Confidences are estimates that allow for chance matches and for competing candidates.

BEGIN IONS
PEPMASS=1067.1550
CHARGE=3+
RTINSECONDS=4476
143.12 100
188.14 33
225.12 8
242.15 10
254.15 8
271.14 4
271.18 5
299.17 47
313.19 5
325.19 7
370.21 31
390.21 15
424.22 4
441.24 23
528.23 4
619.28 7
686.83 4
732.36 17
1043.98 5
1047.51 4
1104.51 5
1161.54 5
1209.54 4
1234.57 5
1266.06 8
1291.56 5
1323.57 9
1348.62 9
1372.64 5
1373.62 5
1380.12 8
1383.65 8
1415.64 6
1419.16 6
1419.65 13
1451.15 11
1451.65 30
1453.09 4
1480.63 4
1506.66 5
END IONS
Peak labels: 143.12 a1, 271.14 internal-QAA, 271.18 a2, 299.17 b2, 370.21 b3, 390.21 y4, 424.22 b4-NH3, 441.24 b4, 619.28 y7, 686.83 y15++, 732.36 y8, 1043.98 y22++, 1047.51 y11, 1104.51 y12, 1209.54 b12-H2O, 1234.57 b24++, 1266.06 y26++, 1291.56 y27-CH4SO++, 1323.57 y27++, 1372.64 y15, 1380.12 y28++, 1383.65 b13, 1415.64 y29++, 1419.16 y30-CH4SO++, 1419.65 y30-CH4SO++ isotope, 1451.15 y30++, 1451.65 y30++ isotope, 1506.66 y31-NH3++
Sequences that fit:
* (+57.02)-LQAALDDEEAGGRPAM(+15.99)EPGNGSLDLGGDSAGR - 35%

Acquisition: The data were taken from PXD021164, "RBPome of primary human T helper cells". The sample material stems from Homo sapiens. Cleavage enzyme: trypsin. Instrument: Q Exactive HF (fragmentation by HCD).